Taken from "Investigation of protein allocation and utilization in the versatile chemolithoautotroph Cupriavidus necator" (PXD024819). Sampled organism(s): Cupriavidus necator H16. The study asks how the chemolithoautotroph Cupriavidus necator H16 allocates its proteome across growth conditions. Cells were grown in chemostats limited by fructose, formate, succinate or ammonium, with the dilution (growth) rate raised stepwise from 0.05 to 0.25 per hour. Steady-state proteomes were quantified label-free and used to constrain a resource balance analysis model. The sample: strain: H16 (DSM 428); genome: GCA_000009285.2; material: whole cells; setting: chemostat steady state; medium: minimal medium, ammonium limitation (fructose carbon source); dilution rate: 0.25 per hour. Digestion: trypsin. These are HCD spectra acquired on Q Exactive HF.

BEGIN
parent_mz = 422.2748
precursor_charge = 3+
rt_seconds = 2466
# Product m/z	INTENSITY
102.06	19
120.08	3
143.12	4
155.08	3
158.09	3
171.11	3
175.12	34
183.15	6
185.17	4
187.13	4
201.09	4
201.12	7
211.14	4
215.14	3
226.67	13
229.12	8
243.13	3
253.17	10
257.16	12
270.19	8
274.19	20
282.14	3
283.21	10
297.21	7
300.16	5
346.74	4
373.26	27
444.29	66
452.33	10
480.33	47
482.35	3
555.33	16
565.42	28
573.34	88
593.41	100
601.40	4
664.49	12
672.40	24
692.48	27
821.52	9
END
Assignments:
y1 +R: 175.12
y2 +V: 274.19
y3 +V: 373.26
y3++: 187.13
y4 +A: 444.29
y5 +E: 573.34
y6 +V: 672.40
b2 +LR: 270.19
b4 +PI: 480.33
b5 +L: 593.41
b5++: 297.21
b6 +V: 692.48
b6++: 346.74
b7 +E: 821.52
y1-NH3: 158.09
y2-NH3: 257.16
y5-H2O: 555.33
b2-NH3: 253.17
a4: 452.33
a5: 565.42
a6: 664.49
internal AV-CO: 143.12
internal AV: 171.11
internal PI-CO: 183.15
internal EA: 201.09
internal VE-CO: 201.12
internal PI: 211.14
internal VE: 229.12
internal VEA-H2O: 282.14
internal VEA: 300.16
imm. E: 102.06
Leading candidate: LRPILVEAVVR (very high)
PTMs: none; Formula: C58H105N17O14; Precursor error: -0.1 ppm; Share of listed intensity explained: 93%; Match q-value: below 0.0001; From protein: Phosphoribosylaminoimidazole-succinocarboxamide synthase (purC, Q0KE53); Protein positions: 104-114; Taxon: Cupriavidus necator; Precursor neutral mass: 1263.803 Da; Residues the ladder does not order: L1-R2, P3-I4